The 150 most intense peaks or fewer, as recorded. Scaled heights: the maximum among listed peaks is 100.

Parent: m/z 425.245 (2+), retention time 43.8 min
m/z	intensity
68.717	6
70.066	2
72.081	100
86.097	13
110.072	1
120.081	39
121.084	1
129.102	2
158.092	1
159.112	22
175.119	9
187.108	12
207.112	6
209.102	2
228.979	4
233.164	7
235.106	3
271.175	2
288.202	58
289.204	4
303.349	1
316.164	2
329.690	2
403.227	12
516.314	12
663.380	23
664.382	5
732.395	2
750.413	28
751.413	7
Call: VSFIDLR (99%)
PTMs: none
Calculated monoisotopic mass: 848.4756 Da
Explained intensity: 93%
Cleavages seen: 6 of 6
Neutral mass: 848.475 Da
Termini: one end was not made by the enzyme
Order not fixed by the main ion series: none
Fragment annotation:
72.081 imm. V
86.097 imm. L/I
120.081 imm. F
121.084 imm. F M+1
158.092 y1-NH3
159.112 a2
175.119 y1
187.108 b2
207.112 int SF-CO
235.106 int SF
271.175 y2-NH3
288.202 y2
289.204 y2 M+1
316.164 b3-H2O
403.227 y3
516.314 y4
663.380 y5
664.382 y5 M+1
732.395 y6-H2O
750.413 y6
751.413 y6 M+1

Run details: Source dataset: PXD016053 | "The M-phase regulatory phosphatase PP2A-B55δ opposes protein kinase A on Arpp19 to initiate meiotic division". The sample analysed here came from Xenopus laevis. Cleavage enzyme: trypsin. These spectra were measured on Q Exactive Plus.